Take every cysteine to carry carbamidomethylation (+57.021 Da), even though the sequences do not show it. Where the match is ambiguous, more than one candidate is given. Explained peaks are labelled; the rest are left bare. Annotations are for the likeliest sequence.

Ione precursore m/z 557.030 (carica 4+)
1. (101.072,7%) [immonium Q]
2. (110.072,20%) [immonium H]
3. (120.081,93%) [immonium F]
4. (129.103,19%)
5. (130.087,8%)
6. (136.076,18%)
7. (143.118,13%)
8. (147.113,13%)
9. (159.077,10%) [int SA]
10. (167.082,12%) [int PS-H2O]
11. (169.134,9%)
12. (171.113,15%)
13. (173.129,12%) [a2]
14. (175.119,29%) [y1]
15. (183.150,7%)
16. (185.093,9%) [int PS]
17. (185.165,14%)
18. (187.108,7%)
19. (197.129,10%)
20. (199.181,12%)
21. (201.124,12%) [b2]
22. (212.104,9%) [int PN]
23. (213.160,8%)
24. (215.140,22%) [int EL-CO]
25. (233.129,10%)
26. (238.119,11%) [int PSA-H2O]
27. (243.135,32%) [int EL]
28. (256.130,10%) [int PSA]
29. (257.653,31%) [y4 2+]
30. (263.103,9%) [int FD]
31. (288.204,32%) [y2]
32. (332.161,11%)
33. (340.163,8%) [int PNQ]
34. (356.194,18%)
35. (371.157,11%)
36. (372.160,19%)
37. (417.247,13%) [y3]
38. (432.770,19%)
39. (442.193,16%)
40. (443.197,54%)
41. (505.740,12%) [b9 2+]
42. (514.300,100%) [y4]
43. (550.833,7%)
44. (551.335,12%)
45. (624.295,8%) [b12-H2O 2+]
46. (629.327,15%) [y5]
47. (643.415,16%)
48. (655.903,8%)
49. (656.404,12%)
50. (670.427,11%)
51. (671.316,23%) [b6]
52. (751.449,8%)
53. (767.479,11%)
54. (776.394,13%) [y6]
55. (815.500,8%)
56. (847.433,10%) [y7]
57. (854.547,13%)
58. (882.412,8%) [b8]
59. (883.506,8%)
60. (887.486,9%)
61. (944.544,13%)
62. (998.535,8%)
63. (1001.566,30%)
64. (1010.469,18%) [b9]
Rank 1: TVEHGFPNQPSALAFDPELR (confident)
PTMs: none; Elemental formula: C100H149N27O31; Monoisotopic mass: 2224.0913 Da; Explained intensity: 55%

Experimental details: The sample analysed here came from Homo sapiens. Sample conditions: material: bladder tissue; method: LC-MS/MS, Q Exactive HF. Proteolytic enzyme: trypsin. The peptide ions were fragmented by HCD.